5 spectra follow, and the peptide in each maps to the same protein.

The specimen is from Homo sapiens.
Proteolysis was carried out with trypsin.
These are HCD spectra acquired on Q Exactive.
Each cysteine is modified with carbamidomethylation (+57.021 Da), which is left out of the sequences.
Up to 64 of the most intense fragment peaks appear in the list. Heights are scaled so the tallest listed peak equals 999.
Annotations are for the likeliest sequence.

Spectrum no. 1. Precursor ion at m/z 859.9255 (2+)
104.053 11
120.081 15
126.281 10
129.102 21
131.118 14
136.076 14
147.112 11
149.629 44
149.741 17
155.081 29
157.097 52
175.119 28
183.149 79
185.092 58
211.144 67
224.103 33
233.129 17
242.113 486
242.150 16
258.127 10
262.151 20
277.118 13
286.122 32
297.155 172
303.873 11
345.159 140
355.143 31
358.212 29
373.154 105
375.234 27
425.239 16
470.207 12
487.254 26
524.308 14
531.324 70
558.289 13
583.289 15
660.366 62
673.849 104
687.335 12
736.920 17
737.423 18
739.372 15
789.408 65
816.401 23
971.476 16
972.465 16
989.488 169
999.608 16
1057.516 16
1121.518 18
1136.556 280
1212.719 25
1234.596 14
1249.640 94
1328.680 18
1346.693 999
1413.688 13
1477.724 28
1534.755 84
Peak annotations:
175.119: y1 +R
262.151: y2 +S
375.234: y3 +L
531.324: y5 +GV
660.366: y6 +E
789.408: y7 +E
989.488: y9 +EA
1136.556: y10 +F
1249.640: y11 +L
1346.693: y12 +P
673.849: y12(2+)
1477.724: y13 +M
739.372: y13(2+)
1534.755: y14 +G
816.401: y15(2+) +P
185.092: b2 +SP
242.113: b3 +G
373.154: b4 +M
470.207: b5 +P
583.289: b6 +L
358.212: y3-17
971.476: y9-18
972.465: y9-17
1328.680: y12-18
224.103: b3-18
355.143: b4-18
157.097: a2
345.159: a4
155.081: internal PG
183.149: internal PL-28
211.144: internal PL
277.118: internal FE
286.122: internal PGM
487.254: internal PLFE
558.289: internal PLFEA
687.335: internal PLFEAE
104.053: immonium M
120.081: immonium F
Call: SPGMPLFEAEEGVLSR
Confidence: 0.99

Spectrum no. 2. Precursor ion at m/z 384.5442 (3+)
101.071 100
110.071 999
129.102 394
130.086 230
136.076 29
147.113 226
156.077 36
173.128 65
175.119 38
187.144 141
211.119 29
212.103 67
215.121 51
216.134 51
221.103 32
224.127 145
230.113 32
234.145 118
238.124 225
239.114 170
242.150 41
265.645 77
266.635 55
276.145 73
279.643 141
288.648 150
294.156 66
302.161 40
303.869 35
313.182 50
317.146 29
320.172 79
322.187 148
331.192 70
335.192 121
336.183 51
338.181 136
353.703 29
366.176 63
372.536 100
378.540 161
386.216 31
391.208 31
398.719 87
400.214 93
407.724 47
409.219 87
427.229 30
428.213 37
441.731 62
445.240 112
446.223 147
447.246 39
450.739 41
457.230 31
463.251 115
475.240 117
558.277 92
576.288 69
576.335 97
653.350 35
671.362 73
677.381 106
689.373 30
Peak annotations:
147.113: y1 +K
234.145: y2 +S
335.192: y3 +T
463.251: y4 +Q
576.335: y5 +I
677.381: y6 +T
407.724: y7(2+) +H
239.114: b2 +HT
338.181: b3 +V
475.240: b4 +H
238.124: b4(2+)
576.288: b5 +T
288.648: b5(2+)
689.373: b6 +I
409.219: b7(2+) +Q
129.102: y1-18
130.086: y1-17
216.134: y2-18
445.240: y4-18
446.223: y4-17
398.719: y7-18(2+)
221.103: b2-18
320.172: b3-18
457.230: b4-18
558.277: b5-18
279.643: b5-18(2+)
671.362: b6-18
336.183: b6-18(2+)
400.214: b7-18(2+)
450.739: b8-18(2+)
211.119: a2
447.246: a4
378.540: precursor-18(3+)
212.103: internal QT-18
230.113: internal QT
242.150: internal IQ
317.146: internal QTS
101.071: immonium Q
110.071: immonium H
Call: HTVHTIQTSK
Confidence: 0.99

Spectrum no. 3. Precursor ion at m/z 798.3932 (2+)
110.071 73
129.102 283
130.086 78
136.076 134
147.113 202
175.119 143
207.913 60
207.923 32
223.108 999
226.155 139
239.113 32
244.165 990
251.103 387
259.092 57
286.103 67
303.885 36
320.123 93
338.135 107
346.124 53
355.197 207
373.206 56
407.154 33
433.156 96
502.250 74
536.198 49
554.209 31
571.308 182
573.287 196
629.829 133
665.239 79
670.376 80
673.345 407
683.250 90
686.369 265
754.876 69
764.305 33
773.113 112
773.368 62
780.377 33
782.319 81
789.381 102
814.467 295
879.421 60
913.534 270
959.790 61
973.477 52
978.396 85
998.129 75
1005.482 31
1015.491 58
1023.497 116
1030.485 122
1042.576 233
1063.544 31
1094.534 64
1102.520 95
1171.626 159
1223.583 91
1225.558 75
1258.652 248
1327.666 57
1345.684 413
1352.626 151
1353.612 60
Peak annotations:
147.113: y1 +K
244.165: y2 +P
373.206: y3 +E
502.250: y4 +E
573.287: y5 +A
686.369: y6 +L
814.467: y7 +K
913.534: y8 +V
1042.576: y9 +E
1171.626: y10 +E
1258.652: y11 +S
629.829: y11(2+)
1345.684: y12 +S
673.345: y12(2+)
754.876: y13(2+) +Y
251.103: b2 +SY
338.135: b3 +S
554.209: b5 +SE
683.250: b6 +E
782.319: b7 +V
1023.497: b9 +KL
1094.534: b10 +A
1223.583: b11 +E
1352.626: b12 +E
129.102: y1-18
130.086: y1-17
226.155: y2-18
355.197: y3-18
1327.666: y12-18
320.123: b3-18
407.154: b4-18
536.198: b5-18
665.239: b6-18
764.305: b7-18
1005.482: b9-18
223.108: a2
789.381: precursor-18(2+)
259.092: internal EE
346.124: internal SEE
433.156: internal SSEE
136.076: immonium Y
Call: SYSSEEVKLAEEPK
Confidence: 0.99

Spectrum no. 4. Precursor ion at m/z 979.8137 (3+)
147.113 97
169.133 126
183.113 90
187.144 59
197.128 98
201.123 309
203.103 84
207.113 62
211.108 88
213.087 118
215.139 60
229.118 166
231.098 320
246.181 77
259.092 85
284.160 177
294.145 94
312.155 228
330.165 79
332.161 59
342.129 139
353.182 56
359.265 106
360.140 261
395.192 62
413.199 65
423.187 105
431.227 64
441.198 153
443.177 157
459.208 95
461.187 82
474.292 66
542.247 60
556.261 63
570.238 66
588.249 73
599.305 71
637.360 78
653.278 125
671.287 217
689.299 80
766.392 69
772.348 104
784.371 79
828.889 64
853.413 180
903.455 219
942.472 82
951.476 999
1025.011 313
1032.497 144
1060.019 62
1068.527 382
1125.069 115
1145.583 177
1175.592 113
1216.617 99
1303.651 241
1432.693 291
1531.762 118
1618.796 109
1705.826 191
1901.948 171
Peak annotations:
147.113: y1 +K
246.181: y2 +V
359.265: y3 +L
474.292: y4 +D
637.360: y5 +Y
766.392: y6 +E
903.455: y7 +H
1032.497: y8 +E
1145.583: y9 +L
1216.617: y10 +A
1303.651: y11 +S
1432.693: y12 +E
1531.762: y13 +V
1618.796: y14 +S
1705.826: y15 +S
853.413: y15(2+)
1901.948: y17 +PV
951.476: y17(2+)
1025.011: y18(2+) +F
1068.527: y19(2+) +S
1125.069: y20(2+) +I
1175.592: y21(2+) +T
229.118: b2 +EV
330.165: b3 +T
459.208: b4 +E
588.249: b5 +E
689.299: b6 +T
942.472: y17-18(2+)
1060.019: y19-17(2+)
211.108: b2-18
312.155: b3-18
441.198: b4-18
570.238: b5-18
671.287: b6-18
784.371: b7-18
201.123: a2
169.133: internal PV-28
187.144: internal TI-28
197.128: internal PV
203.103: internal TE-28
213.087: internal TE-18
215.139: internal TI
231.098: internal TE
259.092: internal EE
284.160: internal PVS
332.161: internal SFP
342.129: internal TEE-18
360.140: internal TEE
431.227: internal SFPV
461.187: internal TEET
599.305: internal PVSSVE
Call: EVTEETISFPVSSVESALEHEYDLVK
Confidence: 0.99

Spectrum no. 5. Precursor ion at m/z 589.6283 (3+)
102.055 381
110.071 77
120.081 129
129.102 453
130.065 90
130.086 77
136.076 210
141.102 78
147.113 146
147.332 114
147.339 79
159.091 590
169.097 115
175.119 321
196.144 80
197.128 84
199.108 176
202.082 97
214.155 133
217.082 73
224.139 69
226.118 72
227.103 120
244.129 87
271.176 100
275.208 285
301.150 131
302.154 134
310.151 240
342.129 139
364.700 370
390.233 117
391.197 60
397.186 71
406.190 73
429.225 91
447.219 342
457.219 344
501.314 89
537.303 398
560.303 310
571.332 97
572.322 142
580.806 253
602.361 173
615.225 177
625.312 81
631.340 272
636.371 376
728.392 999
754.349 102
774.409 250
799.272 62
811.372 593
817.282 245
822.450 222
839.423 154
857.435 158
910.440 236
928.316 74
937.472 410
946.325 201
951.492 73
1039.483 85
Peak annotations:
147.113: y1 +K
447.219: y4 +GNE
560.303: y5 +L
631.340: y6 +A
728.392: y7 +P
364.700: y7(2+)
857.435: y8 +E
429.225: y8(2+)
310.151: b3 +TAH
457.219: b4 +F
625.312: b6 +PA
754.349: b7 +E
811.372: b8 +G
406.190: b8(2+)
910.440: b9 +V
1039.483: b10 +E
129.102: y1-18
130.086: y1-17
839.423: y8-18
397.186: b8-18(2+)
102.055: immonium E
110.071: immonium H
120.081: immonium F
Call: TAHFPAEGVEPALGNEK
Confidence: 0.99
Probably mixed in: QLYGDTGVLGR, 2+, precursor 589.81. Ions: y1 175.119, y5 501.314, y6 602.361, y8 774.409, y9 937.472

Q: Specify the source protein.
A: Cardiomyopathy-associated protein 5 (CMYA5, Q8N3K9).